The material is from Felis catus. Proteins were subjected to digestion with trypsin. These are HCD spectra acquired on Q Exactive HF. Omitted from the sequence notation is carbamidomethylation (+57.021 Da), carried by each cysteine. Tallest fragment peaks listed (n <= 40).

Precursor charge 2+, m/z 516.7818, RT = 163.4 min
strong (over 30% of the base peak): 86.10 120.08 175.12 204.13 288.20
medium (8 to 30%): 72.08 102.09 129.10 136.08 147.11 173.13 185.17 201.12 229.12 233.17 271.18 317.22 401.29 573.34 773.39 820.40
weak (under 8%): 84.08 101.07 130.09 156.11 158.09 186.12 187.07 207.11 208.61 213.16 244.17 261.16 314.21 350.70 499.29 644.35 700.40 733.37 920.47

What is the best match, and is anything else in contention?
{"VLSCGEVIR": "99%"}

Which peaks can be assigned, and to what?
175.12 = y1, 288.20 = y2, 573.34 = y5, 733.37 = y6, 820.40 = y7, 213.16 = b2, 158.09 = y1-NH3, 271.18 = y2-NH3, 499.29 = y4-NH3, 185.17 = a2, 173.13 = LS-CO internal, 187.07 = GE internal, 201.12 = LS internal, 229.12 = EV internal, 72.08 = immonium V, 86.10 = immonium L/I